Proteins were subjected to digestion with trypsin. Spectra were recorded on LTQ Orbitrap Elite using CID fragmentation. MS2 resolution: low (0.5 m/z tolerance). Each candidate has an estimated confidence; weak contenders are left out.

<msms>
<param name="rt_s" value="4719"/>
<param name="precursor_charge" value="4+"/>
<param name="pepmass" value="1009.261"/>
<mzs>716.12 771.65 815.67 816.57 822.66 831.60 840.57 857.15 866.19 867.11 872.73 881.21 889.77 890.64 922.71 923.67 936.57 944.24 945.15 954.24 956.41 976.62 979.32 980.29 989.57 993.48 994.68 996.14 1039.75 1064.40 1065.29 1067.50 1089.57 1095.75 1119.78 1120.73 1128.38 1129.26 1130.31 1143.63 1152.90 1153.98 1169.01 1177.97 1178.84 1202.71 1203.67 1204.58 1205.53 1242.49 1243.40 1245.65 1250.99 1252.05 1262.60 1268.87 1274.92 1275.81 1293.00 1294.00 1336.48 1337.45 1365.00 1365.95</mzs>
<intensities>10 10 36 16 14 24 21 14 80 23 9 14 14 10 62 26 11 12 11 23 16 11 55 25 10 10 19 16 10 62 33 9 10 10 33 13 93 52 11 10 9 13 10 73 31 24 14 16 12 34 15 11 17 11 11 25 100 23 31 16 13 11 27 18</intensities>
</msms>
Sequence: IVSEFGRDANDTGSTEVQVALLTAQINHLQGHFAEHK at M+1
Certainty: 0.80
Observed mass: 4033.015 Da (M+1 peak)
Peak assignments: y14^2 (815.67), b16^2 (840.57), y15^2 (866.19), y16^2 (922.71), b18^2 (954.24), y17^2 (979.32), y19^2 (1064.40), b10 (1089.57), b21^2 (1095.75), y20^2 (1128.38), y21^2 (1177.97), b11 (1204.58), b11 M+1 (1205.53), y22^2 (1242.49), y23^2 (1293.00), y24^2 (1336.48), y25^2 (1365.00)